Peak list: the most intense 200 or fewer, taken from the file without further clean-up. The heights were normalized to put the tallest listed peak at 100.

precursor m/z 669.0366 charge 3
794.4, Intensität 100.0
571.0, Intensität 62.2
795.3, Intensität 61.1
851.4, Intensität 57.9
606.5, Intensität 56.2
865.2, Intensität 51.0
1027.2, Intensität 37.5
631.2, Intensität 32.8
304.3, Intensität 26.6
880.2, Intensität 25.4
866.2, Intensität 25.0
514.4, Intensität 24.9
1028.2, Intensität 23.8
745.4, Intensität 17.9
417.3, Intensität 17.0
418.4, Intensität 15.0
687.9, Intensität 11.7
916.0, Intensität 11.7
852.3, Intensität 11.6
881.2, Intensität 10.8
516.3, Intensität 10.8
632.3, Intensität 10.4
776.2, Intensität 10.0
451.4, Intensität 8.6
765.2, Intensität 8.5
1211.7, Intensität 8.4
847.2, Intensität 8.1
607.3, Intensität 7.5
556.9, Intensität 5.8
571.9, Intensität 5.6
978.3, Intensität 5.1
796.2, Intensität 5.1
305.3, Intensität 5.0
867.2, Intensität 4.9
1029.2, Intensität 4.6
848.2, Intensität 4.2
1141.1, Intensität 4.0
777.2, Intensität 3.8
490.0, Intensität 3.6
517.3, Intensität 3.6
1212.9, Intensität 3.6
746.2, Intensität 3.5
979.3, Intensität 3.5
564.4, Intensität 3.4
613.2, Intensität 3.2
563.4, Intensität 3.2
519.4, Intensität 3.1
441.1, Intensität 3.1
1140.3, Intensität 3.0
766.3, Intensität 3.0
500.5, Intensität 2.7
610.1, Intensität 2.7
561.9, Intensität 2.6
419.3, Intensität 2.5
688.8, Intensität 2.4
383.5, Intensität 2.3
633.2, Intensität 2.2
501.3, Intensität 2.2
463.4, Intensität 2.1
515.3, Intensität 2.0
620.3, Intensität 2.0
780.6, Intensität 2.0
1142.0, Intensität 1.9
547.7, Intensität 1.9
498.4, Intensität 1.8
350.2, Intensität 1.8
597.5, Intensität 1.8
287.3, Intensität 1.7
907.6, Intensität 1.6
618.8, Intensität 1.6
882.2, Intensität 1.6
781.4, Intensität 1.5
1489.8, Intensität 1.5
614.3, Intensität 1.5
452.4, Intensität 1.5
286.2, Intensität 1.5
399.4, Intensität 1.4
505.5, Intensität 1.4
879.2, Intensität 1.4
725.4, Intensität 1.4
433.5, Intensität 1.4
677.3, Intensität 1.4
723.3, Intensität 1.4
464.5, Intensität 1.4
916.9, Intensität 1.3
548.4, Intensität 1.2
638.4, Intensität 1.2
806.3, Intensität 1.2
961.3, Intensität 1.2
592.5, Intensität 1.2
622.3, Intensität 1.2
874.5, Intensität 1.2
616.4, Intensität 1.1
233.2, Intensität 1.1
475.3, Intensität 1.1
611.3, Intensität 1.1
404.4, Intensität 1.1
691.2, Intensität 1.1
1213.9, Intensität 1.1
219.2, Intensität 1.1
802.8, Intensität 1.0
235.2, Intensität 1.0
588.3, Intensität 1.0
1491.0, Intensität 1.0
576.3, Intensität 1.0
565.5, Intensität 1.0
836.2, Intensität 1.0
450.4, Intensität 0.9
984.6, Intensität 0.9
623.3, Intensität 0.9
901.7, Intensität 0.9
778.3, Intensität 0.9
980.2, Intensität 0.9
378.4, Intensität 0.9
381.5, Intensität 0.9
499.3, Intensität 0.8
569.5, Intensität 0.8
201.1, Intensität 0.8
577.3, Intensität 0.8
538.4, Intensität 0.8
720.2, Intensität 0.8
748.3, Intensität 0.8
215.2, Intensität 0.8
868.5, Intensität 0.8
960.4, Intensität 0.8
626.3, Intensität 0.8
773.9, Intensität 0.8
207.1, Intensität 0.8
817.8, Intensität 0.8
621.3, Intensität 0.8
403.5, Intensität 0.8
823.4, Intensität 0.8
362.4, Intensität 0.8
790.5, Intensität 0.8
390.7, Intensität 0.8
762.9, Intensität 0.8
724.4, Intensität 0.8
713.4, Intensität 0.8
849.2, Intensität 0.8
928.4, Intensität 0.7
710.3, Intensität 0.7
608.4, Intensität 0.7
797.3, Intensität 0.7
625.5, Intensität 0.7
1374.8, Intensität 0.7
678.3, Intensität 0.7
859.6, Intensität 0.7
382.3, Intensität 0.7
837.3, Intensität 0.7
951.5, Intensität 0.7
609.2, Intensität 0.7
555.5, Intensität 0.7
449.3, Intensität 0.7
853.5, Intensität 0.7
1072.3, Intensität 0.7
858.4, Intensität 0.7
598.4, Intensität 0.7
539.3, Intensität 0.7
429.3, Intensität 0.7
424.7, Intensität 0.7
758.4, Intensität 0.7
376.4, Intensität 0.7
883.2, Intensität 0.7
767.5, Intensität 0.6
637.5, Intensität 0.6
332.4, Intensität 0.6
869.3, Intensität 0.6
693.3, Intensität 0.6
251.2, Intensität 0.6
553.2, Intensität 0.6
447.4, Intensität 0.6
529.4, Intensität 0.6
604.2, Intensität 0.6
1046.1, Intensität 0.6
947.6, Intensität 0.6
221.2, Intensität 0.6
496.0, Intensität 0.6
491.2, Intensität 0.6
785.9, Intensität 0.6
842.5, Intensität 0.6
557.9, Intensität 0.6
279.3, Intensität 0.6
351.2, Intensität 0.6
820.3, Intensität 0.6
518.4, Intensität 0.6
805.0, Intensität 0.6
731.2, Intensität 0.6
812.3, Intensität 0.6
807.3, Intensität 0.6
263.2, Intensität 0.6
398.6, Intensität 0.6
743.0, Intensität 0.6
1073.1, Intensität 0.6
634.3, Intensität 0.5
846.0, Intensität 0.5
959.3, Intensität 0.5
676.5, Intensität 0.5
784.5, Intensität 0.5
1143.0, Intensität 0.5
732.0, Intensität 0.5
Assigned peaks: 304.3 y2, 417.3 y3, 516.3 y4, 631.2 y5, 794.4 y6, 865.2 y7, 490.0 y8++, 563.4 y9++, 519.4 b2, 765.2 b4, 880.2 b5, 514.4 b6++, 571.0 b7++, 1211.7 b8, 606.5 b8++, 687.9 b9++, 745.4 b10++, 851.4 b12++, 916.0 b13++, 613.2 y5-H2O, 561.9 b7-H2O++, 517.3 y4 iso1, 614.3 y5-H2O iso1, 632.3 y5 iso1, 766.3 b4 iso1, 795.3 y6 iso1, 866.2 y7 iso1, 881.2 b5 iso1, 1212.9 b8 iso1
Potential peptides: {"(itraq8)-ITFVDFIAYDVLER": "99%"}
Modifications: an iTRAQ 8-plex tag on the N-terminus
Molecular formula: C88[13C]7H145N20[15N]O26
Calculated monoisotopic mass: 2004.0875 Da
Share of listed intensity explained: 66%
Bond coverage: 11 of 13
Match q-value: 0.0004
Order taken from the database: I1-T2, F3-V4

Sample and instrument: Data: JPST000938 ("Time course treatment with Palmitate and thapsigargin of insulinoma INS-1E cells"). Sample: Rattus rattus. Sample conditions: material: INS-1E insulinoma cells; strain: INS-1E. The peptides result from digestion with trypsin. Instrument: LTQ Orbitrap Velos, CID. Fragment tolerance: 0.5 m/z.